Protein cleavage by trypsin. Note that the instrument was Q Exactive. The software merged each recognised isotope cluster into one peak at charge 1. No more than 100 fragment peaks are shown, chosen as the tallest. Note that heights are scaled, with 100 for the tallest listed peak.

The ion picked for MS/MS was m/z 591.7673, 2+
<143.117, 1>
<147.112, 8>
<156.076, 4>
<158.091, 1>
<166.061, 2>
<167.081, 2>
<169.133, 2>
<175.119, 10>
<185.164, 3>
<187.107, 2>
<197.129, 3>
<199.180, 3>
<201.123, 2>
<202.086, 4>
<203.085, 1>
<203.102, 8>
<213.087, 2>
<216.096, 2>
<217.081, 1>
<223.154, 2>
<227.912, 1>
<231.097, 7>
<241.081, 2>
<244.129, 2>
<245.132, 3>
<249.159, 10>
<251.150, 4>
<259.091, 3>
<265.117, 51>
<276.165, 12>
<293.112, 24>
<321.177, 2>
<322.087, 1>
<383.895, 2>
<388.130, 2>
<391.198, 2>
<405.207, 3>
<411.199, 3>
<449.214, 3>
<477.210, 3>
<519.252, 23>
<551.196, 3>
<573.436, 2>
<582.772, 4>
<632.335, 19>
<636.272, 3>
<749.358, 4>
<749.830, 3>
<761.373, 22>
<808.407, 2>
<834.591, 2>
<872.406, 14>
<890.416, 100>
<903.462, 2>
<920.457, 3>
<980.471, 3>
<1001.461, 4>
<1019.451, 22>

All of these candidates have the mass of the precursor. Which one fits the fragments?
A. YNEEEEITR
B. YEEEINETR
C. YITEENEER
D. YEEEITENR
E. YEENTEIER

B, peptide YEEEINETR. How many b and y ions does each candidate match? 3 for A, 10 for B, 2 for C, 8 for D and 5 for E.

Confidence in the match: 0.99
Identified fragments: y(7) (890.416); a(2) (265.117); b(2) (293.112); y(4) (519.252); y(6) (761.373); y(8) (1019.451); y(5) (632.335); y(7)-18 (872.406); y(2) (276.165); y(1) (175.119); internal ET-28 (203.102); internal ET (231.097); internal EE (259.091); b(4) (551.196); y(3) (405.207); internal EE-18 (241.081); internal ET-18 (213.087); y(1)-17 (158.091)